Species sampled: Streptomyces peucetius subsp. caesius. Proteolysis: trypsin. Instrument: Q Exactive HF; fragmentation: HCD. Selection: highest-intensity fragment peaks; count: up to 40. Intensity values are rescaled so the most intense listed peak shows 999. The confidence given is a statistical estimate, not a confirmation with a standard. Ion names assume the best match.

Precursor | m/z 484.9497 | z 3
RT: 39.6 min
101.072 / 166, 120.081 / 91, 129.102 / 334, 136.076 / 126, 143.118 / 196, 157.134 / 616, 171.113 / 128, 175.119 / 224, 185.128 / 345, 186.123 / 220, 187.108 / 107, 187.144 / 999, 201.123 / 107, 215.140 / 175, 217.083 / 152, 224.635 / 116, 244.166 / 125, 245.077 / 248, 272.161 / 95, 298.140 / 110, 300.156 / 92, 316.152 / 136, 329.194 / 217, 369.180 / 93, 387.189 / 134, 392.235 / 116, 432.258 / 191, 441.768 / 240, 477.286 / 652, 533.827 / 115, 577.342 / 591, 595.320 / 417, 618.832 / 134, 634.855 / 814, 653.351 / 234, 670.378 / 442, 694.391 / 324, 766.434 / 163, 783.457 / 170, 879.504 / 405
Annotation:
175.119,y1 +R
329.194,y3 +PG
392.235,y8^2+
441.768,y9^2+ +V
477.286,y10^2+ +A
533.827,y11^2+ +I
577.342,y12^2+ +S
634.855,y13^2+ +D
185.128,b2 +LA
300.156,b3 +D
387.189,b4 +S
670.378,b7 +IAV
783.457,b8 +L
653.351,y7-NH3
766.434,y8-NH3
369.180,b4-H2O
879.504,b10-H2O
157.134,a2
272.161,a3
143.118,int AV-CO
171.113,int AV
201.123,int SI
298.140,int DSI-H2O
316.152,int DSI
Sequence: LADSIAVLGGARPGR
Match confidence: high, 99%
Mods: none | Chemical formula: C62H109N21O19 | Calculated mass: 1451.8209 Da | Precursor mass error: +4.4 ppm | Taxon: Streptomyces peucetius | Order not fixed by the main ion series: L1-A2, G9-R12, P13-G14